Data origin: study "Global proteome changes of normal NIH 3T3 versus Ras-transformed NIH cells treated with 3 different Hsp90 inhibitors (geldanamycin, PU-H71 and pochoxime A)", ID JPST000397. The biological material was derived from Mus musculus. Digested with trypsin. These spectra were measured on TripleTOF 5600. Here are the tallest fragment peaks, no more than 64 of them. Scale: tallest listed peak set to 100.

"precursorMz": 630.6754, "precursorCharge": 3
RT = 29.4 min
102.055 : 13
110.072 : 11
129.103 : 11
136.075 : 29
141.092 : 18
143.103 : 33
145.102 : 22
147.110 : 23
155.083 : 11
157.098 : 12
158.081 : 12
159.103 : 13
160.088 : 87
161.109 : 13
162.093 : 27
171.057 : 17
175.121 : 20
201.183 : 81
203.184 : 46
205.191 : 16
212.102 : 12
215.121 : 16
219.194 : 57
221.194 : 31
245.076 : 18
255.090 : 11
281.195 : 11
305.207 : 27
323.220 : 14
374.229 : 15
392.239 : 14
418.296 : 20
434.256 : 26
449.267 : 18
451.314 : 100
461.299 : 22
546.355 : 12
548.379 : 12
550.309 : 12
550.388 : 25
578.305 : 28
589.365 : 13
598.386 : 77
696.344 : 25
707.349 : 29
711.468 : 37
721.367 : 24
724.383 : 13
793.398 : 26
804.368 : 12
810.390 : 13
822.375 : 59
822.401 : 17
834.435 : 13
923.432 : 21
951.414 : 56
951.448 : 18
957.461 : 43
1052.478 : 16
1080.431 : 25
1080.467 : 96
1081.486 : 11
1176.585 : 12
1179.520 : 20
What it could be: {"[iTRAQ8plex]-SGEEDEEVLFK[iTRAQ8plex]": "90%"}
Mods: an iTRAQ 8-plex tag on the N-terminus and an iTRAQ 8-plex tag on K11
Formula: C69[13C]14H132N18[15N]2O29
Mass error: +8.7 ppm
From protein: E3 SUMO-protein ligase RanBP2 (Ranbp2, Q9ERU9)
Protein's organism: Mus musculus
Observed mass: 1889.004 Da
Residues the ladder does not order: none
Matched peaks: 102.055 = imm(E); 392.239 = b1; 449.267 = b2; 451.314 = y1; 550.309 = a3; 578.305 = b3; 598.386 = y2; 707.349 = b4; 711.468 = y3; 721.367 = y9^2; 804.368 = b5-H2O; 822.375 = b5; 951.414 = b6; 1080.467 = b7; 1179.520 = b8